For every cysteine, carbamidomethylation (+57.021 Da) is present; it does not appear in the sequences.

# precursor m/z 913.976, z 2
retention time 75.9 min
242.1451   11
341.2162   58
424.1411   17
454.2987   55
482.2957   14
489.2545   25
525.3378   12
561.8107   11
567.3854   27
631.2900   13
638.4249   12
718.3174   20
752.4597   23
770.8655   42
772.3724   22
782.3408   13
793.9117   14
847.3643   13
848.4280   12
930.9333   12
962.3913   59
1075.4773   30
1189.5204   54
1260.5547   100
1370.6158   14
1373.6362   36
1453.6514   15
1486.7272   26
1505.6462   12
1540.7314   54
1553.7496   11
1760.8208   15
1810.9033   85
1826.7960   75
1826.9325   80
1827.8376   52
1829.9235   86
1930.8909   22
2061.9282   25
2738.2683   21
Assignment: LQVIIANLDENDQWR
Match probability: 0.99
Modified residues: none | Molecular formula: C80H127N23O26 | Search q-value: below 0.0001 | Measured neutral mass: 1825.937 Da | Order not shown by the fragments: L1-Q2, N11-D12, Q13-R15
Fragment annotation:
- y3, 489.2545
- y5, 718.3174
- y6, 847.3643
- y7, 962.3913
- y8, 1075.4773
- y9, 1189.5204
- y10, 1260.5547
- y11, 1373.6362
- y12, 1486.7272
- b2, 242.1451
- b3, 341.2162
- b4, 454.2987
- b5, 567.3854
- b6, 638.4249
- b7, 752.4597
- y14-H2O^2, 848.4280
- parent, 1826.9325

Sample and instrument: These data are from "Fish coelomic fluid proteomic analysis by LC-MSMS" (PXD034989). Protease: trypsin. These spectra were measured on timsTOF Pro.